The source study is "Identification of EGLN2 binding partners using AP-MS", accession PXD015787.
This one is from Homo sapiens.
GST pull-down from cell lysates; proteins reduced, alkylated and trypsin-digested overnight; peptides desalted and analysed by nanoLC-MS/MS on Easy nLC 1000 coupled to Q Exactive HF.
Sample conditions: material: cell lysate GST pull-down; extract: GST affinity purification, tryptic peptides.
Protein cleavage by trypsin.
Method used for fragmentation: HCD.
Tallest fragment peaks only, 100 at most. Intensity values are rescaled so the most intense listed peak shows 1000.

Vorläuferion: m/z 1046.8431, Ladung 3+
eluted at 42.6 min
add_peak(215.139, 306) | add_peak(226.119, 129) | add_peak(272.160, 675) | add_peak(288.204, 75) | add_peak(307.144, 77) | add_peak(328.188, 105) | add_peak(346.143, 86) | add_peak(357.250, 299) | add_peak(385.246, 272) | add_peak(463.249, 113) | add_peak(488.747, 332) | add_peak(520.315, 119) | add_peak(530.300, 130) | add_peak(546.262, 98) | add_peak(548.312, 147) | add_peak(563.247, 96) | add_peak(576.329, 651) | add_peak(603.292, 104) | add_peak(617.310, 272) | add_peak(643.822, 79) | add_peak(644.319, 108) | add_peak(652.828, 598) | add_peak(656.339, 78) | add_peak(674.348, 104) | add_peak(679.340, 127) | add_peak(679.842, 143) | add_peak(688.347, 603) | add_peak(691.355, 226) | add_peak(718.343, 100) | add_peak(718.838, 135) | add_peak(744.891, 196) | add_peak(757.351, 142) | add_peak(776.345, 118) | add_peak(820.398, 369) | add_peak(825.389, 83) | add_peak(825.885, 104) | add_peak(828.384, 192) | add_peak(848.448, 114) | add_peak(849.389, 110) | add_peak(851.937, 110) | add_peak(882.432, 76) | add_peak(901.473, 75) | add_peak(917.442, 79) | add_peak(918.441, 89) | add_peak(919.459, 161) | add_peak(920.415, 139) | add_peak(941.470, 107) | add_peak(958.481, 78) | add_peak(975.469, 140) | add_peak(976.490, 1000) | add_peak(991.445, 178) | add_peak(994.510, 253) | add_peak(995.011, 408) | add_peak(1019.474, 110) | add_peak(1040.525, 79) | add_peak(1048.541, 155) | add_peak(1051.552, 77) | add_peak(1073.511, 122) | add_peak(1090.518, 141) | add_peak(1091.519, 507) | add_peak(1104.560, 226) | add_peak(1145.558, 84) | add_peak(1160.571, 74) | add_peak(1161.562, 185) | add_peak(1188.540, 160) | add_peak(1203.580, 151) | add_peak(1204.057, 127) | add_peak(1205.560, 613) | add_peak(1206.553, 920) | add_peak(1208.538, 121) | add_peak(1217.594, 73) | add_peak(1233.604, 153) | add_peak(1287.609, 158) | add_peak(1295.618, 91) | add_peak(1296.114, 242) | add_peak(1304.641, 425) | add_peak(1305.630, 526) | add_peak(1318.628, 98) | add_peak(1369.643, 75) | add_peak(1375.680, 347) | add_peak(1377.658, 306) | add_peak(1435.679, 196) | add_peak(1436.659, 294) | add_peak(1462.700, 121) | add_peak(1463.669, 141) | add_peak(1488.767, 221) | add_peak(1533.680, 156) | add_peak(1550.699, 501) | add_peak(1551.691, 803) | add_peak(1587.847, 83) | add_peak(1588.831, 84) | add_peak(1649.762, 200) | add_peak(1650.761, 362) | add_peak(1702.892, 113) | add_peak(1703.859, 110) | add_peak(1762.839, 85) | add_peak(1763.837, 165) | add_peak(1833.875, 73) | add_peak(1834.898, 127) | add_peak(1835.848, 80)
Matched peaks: b2 at 215.139; b3 at 272.160; y2 at 307.144; int LVD at 328.188; int VDM at 346.143; a4 at 357.250; b4 at 385.246; y3 at 463.249; y8++ at 488.747; a5 at 520.315; b5-H2O at 530.300; y9++ at 546.262; b5 at 548.312; y4 at 576.329; b11++ at 617.310; b12-H2O++ at 643.822; b12-NH3++ at 644.319; b12++ at 652.828; b13-H2O++ at 679.340; b13-NH3++ at 679.842; b13++ at 688.347; y5 at 691.355; y12++ at 718.838; b14++ at 744.891; y13++ at 776.345; y6 at 820.398; y14++ at 825.885; b8 at 848.448; b16++ at 851.937; y15++ at 882.432; y7-H2O at 901.473; b17++ at 917.442; y7 at 919.459; b9-H2O at 958.481; y26+++ at 975.469; b9 at 976.490; y9-H2O at 1073.511; y9 at 1091.519; b10 at 1104.560; y10-H2O at 1188.540; y10 at 1206.553; b11 at 1233.604; b12-NH3 at 1287.609; y23++ at 1296.114; b12 at 1304.641; y11 at 1305.630; b13 at 1375.680; y24++ at 1377.658; y12 at 1436.659; y26++ at 1462.700; b14 at 1488.767; y13-H2O at 1533.680; y13 at 1551.691; b15 at 1587.847; y14 at 1650.761; b16 at 1702.892; y15 at 1763.837; b17 at 1833.875; y16 at 1834.898
Call: TLGLYGKDQQEAALVDMVN(+0.98)DGVEDLRC(+57.02)K (fairly high, 95%)
PTMs: deamidation on N19 and carbamidomethylation on C27; Formula: C132H216N36O48S2; Intensity explained: 71%